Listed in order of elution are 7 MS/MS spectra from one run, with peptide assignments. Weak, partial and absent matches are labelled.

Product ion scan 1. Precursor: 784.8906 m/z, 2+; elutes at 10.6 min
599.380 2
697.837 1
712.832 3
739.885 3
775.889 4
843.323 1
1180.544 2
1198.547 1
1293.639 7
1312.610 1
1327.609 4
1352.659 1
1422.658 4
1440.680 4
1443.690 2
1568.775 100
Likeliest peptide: LKEC(cam)C(cam)EKPLLEK with a sodium ion in place of a proton (+21.982 Da); the site is not settled
Certainty: low, 40%
Also possible: none found
Peak assignments:
mz,ion
599.380,y5
775.889,precursor-H2O²⁺
1180.544,b9
1293.639,b10
1327.609,y10

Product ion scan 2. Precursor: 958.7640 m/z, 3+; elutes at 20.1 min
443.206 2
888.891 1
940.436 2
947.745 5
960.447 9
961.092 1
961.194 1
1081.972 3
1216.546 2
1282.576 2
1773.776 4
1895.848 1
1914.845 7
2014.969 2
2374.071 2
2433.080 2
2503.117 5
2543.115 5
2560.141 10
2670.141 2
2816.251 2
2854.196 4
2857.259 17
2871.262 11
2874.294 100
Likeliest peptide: WQQGNVFSC(cam)SVM(ox)HEALH(cam)NHYTQK
Certainty: very low, 10%
Also possible: WQQGNVFSC(cam)SVM(ox)HEALHNH(cam)YTQK - very low, 10%; WQQGNVFSC(cam)SVM(ox)H(cam)EALHNHYTQK - very low, 10%
Peak assignments under the best match:
mz,ion
443.206,b3
1216.546,y20²⁺
2543.115,y21-NH3
2560.141,y21
2670.141,y22-H2O
2874.294,precursor

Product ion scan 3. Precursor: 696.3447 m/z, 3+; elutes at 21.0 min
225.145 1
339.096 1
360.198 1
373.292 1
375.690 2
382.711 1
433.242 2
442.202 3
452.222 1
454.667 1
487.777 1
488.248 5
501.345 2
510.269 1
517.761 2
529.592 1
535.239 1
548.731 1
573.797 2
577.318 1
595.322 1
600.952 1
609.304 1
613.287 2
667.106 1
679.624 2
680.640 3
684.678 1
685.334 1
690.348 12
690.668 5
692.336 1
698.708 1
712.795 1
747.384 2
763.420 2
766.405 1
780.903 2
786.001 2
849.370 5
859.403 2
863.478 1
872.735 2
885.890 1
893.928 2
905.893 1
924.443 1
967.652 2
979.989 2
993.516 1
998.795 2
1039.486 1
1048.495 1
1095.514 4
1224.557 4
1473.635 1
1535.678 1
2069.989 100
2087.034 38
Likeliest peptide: QLKEH(cam)AVEGDC(cam)DFQLLK
Certainty: very low, 25%
Also possible: QLKE(cam)HAVEGDC(cam)DFQLLK - very low, 10%
Peak assignments under the best match:
mz,ion
382.711,b6²⁺
488.248,b8-NH3²⁺
501.345,y4
690.348,precursor-H2O³⁺
690.668,precursor-NH3³⁺
747.384,b6-NH3
763.420,y6
849.370,b14-NH3²⁺
859.403,y14²⁺
863.478,b7
905.893,b15-NH3²⁺
979.989,y16²⁺
1095.514,y9
1224.557,y10
2087.034,precursor

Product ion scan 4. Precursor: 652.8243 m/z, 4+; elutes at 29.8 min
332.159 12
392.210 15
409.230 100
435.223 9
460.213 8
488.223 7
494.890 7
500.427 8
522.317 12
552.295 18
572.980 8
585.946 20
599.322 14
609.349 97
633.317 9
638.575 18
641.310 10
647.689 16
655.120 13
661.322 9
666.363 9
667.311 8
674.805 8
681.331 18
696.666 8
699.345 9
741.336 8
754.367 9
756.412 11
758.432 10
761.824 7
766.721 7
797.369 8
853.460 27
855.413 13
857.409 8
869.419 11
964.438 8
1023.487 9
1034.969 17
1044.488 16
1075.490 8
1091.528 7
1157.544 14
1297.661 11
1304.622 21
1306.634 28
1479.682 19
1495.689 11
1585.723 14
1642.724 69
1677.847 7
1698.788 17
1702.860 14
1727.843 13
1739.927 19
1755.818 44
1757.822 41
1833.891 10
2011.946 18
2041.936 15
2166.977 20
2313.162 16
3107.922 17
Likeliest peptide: FFTREPQDTYH(cam)YLPFSLPHR
Certainty: low, 45%
Also possible: FFTREPQD(cam)TYHYLPFSLPHR - very low, 20%
Peak assignments under the best match:
mz,ion
332.159,int. PFS
392.210,y3-NH3
409.230,y3
522.317,y4
552.295,b4
585.946,b13³⁺
609.349,y5
667.311,b15³⁺
681.331,b5
756.412,y6
853.460,y7
869.419,b13-H2O²⁺
1034.969,b16-H2O²⁺
1091.528,b17-H2O²⁺
1479.682,b11
1642.724,b12
1702.860,y13
1755.818,b13

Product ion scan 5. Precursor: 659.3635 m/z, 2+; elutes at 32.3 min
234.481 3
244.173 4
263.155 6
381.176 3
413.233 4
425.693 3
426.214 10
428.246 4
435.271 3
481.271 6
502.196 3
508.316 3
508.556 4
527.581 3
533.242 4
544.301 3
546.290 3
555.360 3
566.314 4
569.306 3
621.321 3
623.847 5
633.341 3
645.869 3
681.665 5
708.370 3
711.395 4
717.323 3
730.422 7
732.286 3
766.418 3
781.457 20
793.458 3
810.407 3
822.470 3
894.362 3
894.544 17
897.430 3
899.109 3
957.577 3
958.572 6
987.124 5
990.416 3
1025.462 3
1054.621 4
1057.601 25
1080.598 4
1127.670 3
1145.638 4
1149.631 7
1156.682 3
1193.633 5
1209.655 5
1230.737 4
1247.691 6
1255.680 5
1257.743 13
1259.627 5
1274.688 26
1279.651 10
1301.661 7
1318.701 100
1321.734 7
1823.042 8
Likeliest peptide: APS(-h2o)TWLTAYVVK
Certainty: very low, 20%
Also possible: APSTWLT(-h2o)AYVVK - very low, 5%
Peak assignments under the best match:
mz,ion
481.271,y8-H2O²⁺
508.316,y4
566.314,y10-H2O²⁺
623.847,y11²⁺
810.407,b8
1080.598,y9
1149.631,y10

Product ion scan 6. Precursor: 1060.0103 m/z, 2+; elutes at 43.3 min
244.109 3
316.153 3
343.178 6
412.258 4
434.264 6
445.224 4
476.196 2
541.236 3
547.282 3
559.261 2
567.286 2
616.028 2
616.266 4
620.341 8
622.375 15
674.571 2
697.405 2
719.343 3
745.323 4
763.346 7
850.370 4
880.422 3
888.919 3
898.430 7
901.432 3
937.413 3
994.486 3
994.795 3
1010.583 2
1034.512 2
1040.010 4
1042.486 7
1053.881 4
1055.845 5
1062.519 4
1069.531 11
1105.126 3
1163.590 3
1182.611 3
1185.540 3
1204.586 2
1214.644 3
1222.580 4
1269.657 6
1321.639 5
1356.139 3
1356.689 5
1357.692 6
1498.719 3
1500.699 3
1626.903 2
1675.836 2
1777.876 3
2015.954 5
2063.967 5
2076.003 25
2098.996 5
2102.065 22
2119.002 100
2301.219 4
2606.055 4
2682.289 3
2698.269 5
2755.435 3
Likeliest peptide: GWVTDGFSSLK(carb)DYWSTVK
Certainty: high, 90%
Also possible: none found
Protein: Apolipoprotein C-III (APOC3, P02656)
Peak assignments:
mz,ion
244.109,b2
316.153,int. VTD
343.178,b3
434.264,y4
541.236,b5-H2O
559.261,b5
616.266,b6
620.341,y5
745.323,b7-H2O
763.346,b7
850.370,b8
880.422,y7-H2O
888.919,y15²⁺
898.430,y7
937.413,b9
1069.531,y8
1182.611,y9
1204.586,b11-NH3
1269.657,y10
1356.689,y11
1357.692,y11 M+1

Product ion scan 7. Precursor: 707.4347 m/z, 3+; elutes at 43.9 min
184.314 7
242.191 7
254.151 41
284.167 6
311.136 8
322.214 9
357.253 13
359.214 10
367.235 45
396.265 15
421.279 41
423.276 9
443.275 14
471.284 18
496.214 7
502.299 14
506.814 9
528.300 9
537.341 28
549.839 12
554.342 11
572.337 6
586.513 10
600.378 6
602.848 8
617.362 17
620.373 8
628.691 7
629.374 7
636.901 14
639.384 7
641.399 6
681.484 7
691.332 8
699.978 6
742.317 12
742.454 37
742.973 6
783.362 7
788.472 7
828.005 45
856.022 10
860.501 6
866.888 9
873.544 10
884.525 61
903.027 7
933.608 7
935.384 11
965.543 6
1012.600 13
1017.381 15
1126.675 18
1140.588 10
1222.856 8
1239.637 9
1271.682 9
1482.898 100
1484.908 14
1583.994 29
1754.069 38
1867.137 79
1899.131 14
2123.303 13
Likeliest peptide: (+26)-LNLVATPLFLKPGIPYPIK
Certainty: high, 85%
Also possible: none found
Protein: Complement C5 (C5, P01031)
Peak assignments:
mz,ion
254.151,b2
357.253,y3
367.235,b3
506.814,y9²⁺
537.341,b5
617.362,y5
620.373,b6-H2O
636.901,y11²⁺
828.005,y15²⁺
884.525,y8
1482.898,y13
1754.069,y16
1867.137,y17

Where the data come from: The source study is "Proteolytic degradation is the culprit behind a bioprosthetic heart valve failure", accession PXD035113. Organism(s): Homo sapiens. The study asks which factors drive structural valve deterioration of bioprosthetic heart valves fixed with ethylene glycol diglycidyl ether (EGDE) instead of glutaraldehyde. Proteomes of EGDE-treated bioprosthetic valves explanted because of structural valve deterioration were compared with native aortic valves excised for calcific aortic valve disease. Enzymatic digestion was performed using trypsin. The mass spectrometer was maXis.